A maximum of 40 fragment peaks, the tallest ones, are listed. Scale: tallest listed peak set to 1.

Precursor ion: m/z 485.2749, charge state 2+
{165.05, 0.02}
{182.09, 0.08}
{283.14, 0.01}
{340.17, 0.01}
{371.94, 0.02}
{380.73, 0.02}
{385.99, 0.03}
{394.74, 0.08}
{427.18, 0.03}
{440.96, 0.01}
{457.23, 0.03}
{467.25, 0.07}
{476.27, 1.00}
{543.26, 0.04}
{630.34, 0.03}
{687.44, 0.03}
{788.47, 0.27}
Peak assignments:
182.09	y1 +Y
283.14	y2 +T
340.17	y3 +G
427.18	y4 +S
543.26	b3 +[TMT6plex]-LSI
630.34	b4 +S
687.44	b5 +G
788.47	b6 +T
476.27	precursor-H2O²⁺
Top candidate: [TMT6plex]-LSISGTY - 0.98
Modified residues: a TMT 6/10/11-plex tag on the N-terminus; Chemical formula: C41[13C]4H73N8[15N]O14; Theoretical neutral mass: 968.5382 Da; Bond coverage: 4 of 6; Protein: Alpha-1-antiproteinase (Serpina1, P17475); Observed mass: 968.535 Da; Specificity: one end was not made by the enzyme; Stretches of unproven order: L1-I3

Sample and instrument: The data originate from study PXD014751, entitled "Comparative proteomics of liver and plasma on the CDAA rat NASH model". The sample analysed here came from Rattus norvegicus. Sample details: strain: Han Wistar (RjHan:WI); time: 12 weeks on diet; diet: CDAA and CSAA animals mixed in one TMT plex. Peptides were produced with trypsin as the protease. Instrument: Orbitrap Fusion Lumos (fragmentation by CID). MS2 resolution: low (0.5 m/z tolerance).